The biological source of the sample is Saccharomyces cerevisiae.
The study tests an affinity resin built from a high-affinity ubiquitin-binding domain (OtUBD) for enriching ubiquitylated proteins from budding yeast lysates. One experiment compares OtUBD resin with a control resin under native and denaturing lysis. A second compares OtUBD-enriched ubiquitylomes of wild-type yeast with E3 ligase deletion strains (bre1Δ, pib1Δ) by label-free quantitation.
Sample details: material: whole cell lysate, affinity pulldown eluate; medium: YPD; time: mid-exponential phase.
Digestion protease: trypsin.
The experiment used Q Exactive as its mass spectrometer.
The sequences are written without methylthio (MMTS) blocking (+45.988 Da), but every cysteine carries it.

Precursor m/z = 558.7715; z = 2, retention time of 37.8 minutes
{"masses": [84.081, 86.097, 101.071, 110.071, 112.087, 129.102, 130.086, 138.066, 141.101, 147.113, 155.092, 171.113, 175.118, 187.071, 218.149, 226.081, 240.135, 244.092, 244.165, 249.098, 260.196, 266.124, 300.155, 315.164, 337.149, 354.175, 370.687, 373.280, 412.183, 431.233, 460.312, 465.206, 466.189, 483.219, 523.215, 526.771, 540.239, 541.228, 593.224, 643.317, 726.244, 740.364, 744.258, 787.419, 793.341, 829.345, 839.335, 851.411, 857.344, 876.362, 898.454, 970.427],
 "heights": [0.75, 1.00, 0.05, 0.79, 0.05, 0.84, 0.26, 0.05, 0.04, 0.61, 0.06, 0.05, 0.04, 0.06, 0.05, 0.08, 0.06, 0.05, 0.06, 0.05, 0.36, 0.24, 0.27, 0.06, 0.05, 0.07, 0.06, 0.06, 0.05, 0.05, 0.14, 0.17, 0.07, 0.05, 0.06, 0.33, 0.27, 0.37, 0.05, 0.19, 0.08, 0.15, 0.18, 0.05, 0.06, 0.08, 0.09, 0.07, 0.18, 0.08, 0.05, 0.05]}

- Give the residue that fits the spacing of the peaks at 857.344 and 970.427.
  Gap of 113.083 observed, consistent with residue mass 113.084 for leucine or isoleucine (L/I).

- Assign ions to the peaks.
  y1 +K (147.113), y2 +L (260.196), y3 +I (373.280), y4 +S (460.312), y7 +EM[Oxidation]D (851.411), b2 +HQ (266.124), b6 (744.258), b7 +I (857.344), b8 +L (970.427), y1-H2O (129.102), y1-NH3 (130.086), y7-CH4SO (787.419), b2-NH3 (249.098), b6-H2O (726.244), b7-CH4SO (793.341), b7-H2O (839.335), a7 (829.345), prec-CH4SO^2 (526.771), imm(K-NH3) (84.081), imm(L/I) (86.097), imm(Q) (101.071), imm(H) (110.071)

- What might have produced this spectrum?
  HQEM[Oxidation]DSILK
Assignment confidence: 0.99

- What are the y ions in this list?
  y1, y2, y3, y4 and y7.

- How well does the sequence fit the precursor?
  The error is +0.3 ppm, given a calculated m/z of 558.7713.

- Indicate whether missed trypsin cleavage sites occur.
  No.

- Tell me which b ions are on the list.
  b2, b6, b7 and b8.